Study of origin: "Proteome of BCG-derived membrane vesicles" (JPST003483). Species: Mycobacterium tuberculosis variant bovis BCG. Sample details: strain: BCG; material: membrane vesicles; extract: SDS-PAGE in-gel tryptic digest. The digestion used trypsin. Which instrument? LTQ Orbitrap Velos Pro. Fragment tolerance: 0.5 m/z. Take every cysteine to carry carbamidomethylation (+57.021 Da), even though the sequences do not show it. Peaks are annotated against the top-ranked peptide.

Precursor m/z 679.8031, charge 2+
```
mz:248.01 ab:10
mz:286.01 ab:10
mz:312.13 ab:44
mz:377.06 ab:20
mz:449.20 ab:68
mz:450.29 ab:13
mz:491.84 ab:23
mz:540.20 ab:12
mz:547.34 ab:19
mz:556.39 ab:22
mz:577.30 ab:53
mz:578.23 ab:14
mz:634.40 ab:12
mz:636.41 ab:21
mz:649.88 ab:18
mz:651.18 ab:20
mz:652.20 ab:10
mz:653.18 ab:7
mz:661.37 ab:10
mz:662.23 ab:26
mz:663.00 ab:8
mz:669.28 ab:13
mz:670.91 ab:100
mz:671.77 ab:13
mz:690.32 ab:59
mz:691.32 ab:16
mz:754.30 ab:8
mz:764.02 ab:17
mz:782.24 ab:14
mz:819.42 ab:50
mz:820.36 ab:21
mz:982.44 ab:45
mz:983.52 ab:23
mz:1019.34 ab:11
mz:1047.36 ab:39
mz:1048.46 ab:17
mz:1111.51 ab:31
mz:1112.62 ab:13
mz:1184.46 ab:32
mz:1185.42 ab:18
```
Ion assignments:
312.13: y(2)
449.20: y(3)
577.30: y(4)
690.32: y(5)
819.42: y(6)
982.44: y(7)
491.84: y(7)^2
1111.51: y(8)
556.39: y(8)^2
636.41: y(9)^2
248.01: b(2)
377.06: b(3)
540.20: b(4)
669.28: b(5)
782.24: b(6)
1047.36: b(8)
1184.46: b(9)
547.34: y(8)-H2O^2
651.18: b(5)-H2O
754.30: a(6)
1019.34: a(8)
670.91: parent-H2O^2
450.29: y(3) 13C
578.23: y(4) 13C
652.20: b(5)-H2O 13C
691.32: y(5) 13C
820.36: y(6) 13C
983.52: y(7) 13C
1048.46: b(8) 13C
1112.62: y(8) 13C
1185.42: b(9) 13C
Assignment: SCEYELQHHR
Estimated probability: 99%
PTMs: only the fixed ones; Formula: C56H83N19O19S; Calculated mass: 1357.5833 Da; Error: +6.1 ppm; Intensity explained: 88%; Bonds covered: 9 of 9; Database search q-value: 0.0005; Residues the ladder does not order: none